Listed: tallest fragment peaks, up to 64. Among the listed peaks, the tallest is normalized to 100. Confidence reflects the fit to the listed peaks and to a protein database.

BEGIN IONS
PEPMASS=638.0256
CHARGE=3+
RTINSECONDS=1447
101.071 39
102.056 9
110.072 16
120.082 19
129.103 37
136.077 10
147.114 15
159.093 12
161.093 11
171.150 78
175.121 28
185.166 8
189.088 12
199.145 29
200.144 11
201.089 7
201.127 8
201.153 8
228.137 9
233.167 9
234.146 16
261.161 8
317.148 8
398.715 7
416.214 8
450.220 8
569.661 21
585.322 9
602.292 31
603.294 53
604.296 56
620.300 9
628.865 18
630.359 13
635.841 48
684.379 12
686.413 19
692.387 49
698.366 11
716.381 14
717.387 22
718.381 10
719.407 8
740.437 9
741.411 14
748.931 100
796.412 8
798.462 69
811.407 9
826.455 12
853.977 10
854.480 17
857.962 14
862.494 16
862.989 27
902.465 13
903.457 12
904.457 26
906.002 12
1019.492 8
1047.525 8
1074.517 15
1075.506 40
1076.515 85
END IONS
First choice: TSQVLLTQEELPERIR
Probability: 99%
Lower-ranked matches: none
Modified residues: none
Matched intensity: 35%
Backbone bonds with an ion: 8 of 15
Source protein: Cystathionine beta-lyase protein involved in aluminum resistance (DEACI_2612, A0A8S0WZG9)
Residues: 2-17
Organism: Acididesulfobacillus acetoxydans
Observed mass: 1911.055 Da
Residues the ladder does not order: Q8-I15
Fragment annotation:
- 101.071: immonium Q
- 102.056: immonium E
- 161.093: a2
- 175.121: y1
- 189.088: b2
- 317.148: b3
- 416.214: b4
- 585.322: y9^2
- 635.841: y10^2
- 692.387: y11^2
- 748.931: y12^2
- 798.462: y13^2
- 853.977: y14-NH3^2
- 854.480: b8-NH3
- 862.494: y14^2
- 862.989: y14^2 13C
- 906.002: y15^2

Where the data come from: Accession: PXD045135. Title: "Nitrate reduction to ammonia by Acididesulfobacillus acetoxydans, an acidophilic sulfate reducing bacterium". The sample was obtained from Acididesulfobacillus acetoxydans. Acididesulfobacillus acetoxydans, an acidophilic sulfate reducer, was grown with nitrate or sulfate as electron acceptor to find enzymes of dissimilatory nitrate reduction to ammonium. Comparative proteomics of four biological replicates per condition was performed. The sample: strain: DSM 29876; material: cells; medium: anoxic basal medium with glycerol and yeast extract; time: mid-exponential phase; treatment: nitrate as electron acceptor (20 mM nitrate). The peptides result from digestion with trypsin. MS/MS on Orbitrap Exploris 480, fragmentation by HCD.